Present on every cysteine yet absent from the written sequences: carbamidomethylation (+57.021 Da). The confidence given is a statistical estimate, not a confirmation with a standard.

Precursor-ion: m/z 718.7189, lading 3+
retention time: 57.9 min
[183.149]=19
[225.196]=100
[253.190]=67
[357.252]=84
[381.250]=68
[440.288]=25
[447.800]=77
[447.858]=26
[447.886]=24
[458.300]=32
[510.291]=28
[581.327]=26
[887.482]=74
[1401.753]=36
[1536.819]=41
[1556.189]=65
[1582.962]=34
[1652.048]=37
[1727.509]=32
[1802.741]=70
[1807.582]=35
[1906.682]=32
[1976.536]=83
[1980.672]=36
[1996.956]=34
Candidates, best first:
* [Delta:H(2)C(2)]-ILQEAQNLM[Oxidation]ALTNVDTPLK 40%
Labelled peaks:
[183.149]=19 = ?
[225.196]=100 = a2
[253.190]=67 = b2
[357.252]=84 = y3
[381.250]=68 = b3
[440.288]=25 = y4-H2O
[447.800]=77 = ?
[447.858]=26 = ?
[447.886]=24 = ?
[458.300]=32 = y4
[510.291]=28 = b4
[581.327]=26 = b5
[887.482]=74 = y8
[1401.753]=36 = ?
[1536.819]=41 = ?
[1556.189]=65 = ?
[1582.962]=34 = ?
[1652.048]=37 = ?
[1727.509]=32 = ?
[1802.741]=70 = ?
[1807.582]=35 = ?
[1906.682]=32 = ?
[1976.536]=83 = ?
[1980.672]=36 = ?
[1996.956]=34 = ?

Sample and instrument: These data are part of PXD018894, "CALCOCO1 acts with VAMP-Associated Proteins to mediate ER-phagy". Sample species: Homo sapiens. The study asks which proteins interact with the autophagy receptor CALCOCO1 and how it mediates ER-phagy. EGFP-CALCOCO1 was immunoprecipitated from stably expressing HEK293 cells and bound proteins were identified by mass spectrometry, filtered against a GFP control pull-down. Sample conditions: strain: Flp-In T-REx HEK293; material: cell lysate; genotype: stable expression of EGFP-CALCOCO1; treatment: bait: EGFP-CALCOCO1; extract: GFP immunoprecipitate. Enzyme used for proteolysis: trypsin. MS/MS on Q Exactive, fragmentation by HCD.